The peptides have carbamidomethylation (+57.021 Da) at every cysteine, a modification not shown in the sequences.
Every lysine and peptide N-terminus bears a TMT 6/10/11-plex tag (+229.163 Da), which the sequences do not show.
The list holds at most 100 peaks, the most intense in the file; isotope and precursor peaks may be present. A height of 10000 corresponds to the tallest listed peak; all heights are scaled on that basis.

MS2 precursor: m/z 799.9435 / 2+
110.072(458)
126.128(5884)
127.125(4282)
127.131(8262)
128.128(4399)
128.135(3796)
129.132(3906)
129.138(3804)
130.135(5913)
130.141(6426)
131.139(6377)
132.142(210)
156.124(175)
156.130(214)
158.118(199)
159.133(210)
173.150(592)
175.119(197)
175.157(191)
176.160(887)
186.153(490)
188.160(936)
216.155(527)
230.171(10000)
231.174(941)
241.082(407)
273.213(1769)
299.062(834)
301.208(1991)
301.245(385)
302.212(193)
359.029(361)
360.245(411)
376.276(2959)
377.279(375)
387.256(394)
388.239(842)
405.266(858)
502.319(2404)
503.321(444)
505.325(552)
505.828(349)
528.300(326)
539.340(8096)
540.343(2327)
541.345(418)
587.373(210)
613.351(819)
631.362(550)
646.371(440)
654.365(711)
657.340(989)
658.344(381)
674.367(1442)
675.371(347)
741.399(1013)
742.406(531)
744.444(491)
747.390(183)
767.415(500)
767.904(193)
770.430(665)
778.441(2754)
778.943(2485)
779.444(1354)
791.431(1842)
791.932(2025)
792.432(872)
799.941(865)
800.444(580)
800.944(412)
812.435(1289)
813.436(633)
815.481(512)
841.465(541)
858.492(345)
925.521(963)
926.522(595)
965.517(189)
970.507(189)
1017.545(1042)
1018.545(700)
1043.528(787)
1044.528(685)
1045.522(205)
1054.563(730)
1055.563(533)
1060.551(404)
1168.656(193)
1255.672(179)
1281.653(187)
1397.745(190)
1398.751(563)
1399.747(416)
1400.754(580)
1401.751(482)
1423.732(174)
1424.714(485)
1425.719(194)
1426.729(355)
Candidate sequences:
1. ASR[Deamidated]EIASDYK, probability 90%
Mods: citrullination on R3 | Calculated mass: 1597.8717 Da | Intensity explained: 79% | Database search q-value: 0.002 | Protein: Nebulin (Neb, A0A571BF58) | Order not fixed by the main ion series: none
Annotated peaks: y_1+ (376.276); y_2+ (539.340); y_3+ (654.365); y_4+ (741.399); y_5+ (812.435); y_6+ (925.521); y_7+ (1054.563); b_1+ (301.208); b_2+ (388.239); b_4+ (674.367); b_6+ (858.492); b_8+ (1060.551); y_9-NH3+ (1281.653); b_3-NH3+ (528.300); b_4-NH3+ (657.340); b_5-NH3+ (770.430); b_6-NH3+ (841.465); b_8-NH3+ (1043.528); a_1+ (273.213); a_2+ (360.245); a_4+ (646.371); precursor-NH3++ (791.431); precursor++ (799.941); whole tag (230.171); reporter ion (126.128); reporter ion (127.125); reporter ion (127.131); reporter ion (128.128); reporter ion (128.135); reporter ion (129.132); reporter ion (129.138); reporter ion (130.135); reporter ion (130.141); reporter ion (131.139); reporter ion isotope (132.142); whole tag isotope (231.174); b_1+ isotope (302.212); y_1+ isotope (377.279); y_2+ isotope (540.343); y_2+ 2nd isotope (541.345); b_4-NH3+ isotope (658.344); b_4+ isotope (675.371); y_4+ isotope (742.406); precursor-NH3++ isotope (791.932); precursor-NH3++ 2nd isotope (792.432); precursor++ isotope (800.444); precursor++ 2nd isotope (800.944); y_5+ isotope (813.436); y_6+ isotope (926.522); b_8-NH3+ isotope (1044.528); b_8-NH3+ 2nd isotope (1045.522); y_7+ isotope (1055.563)

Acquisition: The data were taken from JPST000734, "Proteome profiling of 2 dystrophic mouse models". Sample source (organism): Mus musculus. Experimental condition: strain: C57BL/6 background; material: tibialis anterior muscle; health: mixed: healthy and Duchenne muscular dystrophy models; time: 16 weeks of age; multiplexed genotypes: wild type, mdx, mdx52 (3 mice each); fraction: IEF fraction 41. The digestion used trypsin. Instrument used: Q Exactive. Fragmentation used: HCD.